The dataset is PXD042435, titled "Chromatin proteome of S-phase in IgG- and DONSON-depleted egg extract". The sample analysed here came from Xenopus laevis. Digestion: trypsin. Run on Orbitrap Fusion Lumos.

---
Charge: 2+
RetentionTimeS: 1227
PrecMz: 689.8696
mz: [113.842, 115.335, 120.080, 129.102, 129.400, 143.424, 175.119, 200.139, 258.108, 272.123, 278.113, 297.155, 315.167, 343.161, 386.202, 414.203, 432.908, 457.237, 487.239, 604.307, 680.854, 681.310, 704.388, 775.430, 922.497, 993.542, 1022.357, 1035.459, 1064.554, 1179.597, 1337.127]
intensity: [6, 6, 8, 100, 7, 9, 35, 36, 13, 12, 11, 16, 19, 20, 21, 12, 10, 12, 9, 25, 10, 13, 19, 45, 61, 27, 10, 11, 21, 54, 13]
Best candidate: AKDAAFATLISDR
Posterior probability: 99%
Chemical formula: C60H99N17O20
Share of listed intensity explained: 58%
Cleavages seen: 7 of 12
Order not fixed by the main ion series: A1-K2, T8-D12
Marked peaks: imm(F) at 120.080 | y1 at 175.119 | b2 at 200.139 | int DAA at 258.108 | b3-H2O at 297.155 | b3 at 315.167 | b4 at 386.202 | b5 at 457.237 | b6 at 604.307 | y6 at 704.388 | y7 at 775.430 | y8 at 922.497 | y9 at 993.542 | y11 at 1179.597